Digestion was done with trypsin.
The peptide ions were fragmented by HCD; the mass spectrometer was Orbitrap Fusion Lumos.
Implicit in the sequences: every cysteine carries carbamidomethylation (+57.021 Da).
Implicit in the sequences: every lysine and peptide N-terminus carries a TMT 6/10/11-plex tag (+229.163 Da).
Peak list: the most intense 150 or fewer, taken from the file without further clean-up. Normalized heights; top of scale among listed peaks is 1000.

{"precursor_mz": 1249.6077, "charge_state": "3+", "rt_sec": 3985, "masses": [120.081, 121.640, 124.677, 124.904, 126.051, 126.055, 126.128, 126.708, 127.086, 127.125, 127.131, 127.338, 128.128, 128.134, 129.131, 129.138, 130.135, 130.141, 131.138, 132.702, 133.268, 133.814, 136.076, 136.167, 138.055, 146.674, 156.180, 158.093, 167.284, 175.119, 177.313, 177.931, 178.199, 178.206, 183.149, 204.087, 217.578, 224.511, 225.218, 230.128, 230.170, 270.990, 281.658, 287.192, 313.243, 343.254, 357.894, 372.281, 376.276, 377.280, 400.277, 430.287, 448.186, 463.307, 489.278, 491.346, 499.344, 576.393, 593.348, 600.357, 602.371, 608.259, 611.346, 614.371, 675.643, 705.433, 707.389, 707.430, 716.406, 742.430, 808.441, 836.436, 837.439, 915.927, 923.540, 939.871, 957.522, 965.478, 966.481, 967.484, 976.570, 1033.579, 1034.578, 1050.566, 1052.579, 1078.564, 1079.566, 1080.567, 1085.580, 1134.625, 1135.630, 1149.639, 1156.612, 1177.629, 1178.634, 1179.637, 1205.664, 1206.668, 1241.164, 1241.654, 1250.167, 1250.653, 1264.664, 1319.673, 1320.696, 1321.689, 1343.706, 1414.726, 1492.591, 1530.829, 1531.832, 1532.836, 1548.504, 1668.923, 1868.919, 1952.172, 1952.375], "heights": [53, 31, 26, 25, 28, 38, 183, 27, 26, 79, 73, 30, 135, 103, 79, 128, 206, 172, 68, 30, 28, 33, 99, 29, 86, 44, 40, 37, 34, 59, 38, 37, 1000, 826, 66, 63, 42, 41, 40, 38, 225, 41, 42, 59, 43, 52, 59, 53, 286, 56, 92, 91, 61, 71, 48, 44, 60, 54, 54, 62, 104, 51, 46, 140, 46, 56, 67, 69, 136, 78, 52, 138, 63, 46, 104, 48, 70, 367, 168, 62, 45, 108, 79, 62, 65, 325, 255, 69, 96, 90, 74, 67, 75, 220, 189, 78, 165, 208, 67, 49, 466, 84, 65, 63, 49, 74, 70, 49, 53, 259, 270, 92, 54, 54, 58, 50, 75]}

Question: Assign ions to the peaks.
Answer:
- b6, 965.478
- b7, 1078.564
- y14 isotope, 1531.832
- y14, 1530.829
- b7 isotope, 1079.566
- cleaved tag, 230.170
- b8, 1177.629
- y11 isotope, 1206.668
- reporter, 130.135
- b8 isotope, 1178.634
- reporter, 126.128
- reporter, 130.141
- b6 isotope, 966.481
- y11, 1205.664
- b5, 836.436
- y6, 716.406
- reporter, 128.128
- reporter, 129.138
- y9, 1033.579
- reporter, 128.134
- imm(Y), 136.076
- y14 2nd isotope, 1532.836
- b2, 430.287
- y10, 1134.625
- y9 isotope, 1034.578
- reporter, 127.125
- reporter, 129.131
- b8 2nd isotope, 1179.637
- y12 isotope, 1321.689
- y10 isotope, 1135.630
- reporter, 127.131
- b7 2nd isotope, 1080.567
- reporter, 131.138
- b4, 707.389
- a8, 1149.639
- b9, 1264.664
- b5 isotope, 837.439
- b6 2nd isotope, 967.484
- a7, 1050.566
- int(VSM(ox)N), 448.186
- y1, 175.119
- b3, 593.348
- imm(F), 120.081
- a5, 808.441
- y12, 1320.696
- y4, 489.278
- y1-NH3, 158.093

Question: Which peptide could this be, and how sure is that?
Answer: {"SLYNEELVSM(ox)NVQGDYEPIDATGFININSLR": "probable"}

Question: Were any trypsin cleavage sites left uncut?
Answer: Zero.

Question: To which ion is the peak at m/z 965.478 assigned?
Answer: That peak, m/z 965.478, is b6: the first 6 residues (SLYNEE), charge 1+.

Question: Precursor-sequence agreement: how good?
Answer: Calculated m/z 1249.6189 implies an error of -8.9 ppm.

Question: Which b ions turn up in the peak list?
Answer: b2, b3, b4, b5, b6, b7, b8 and b9.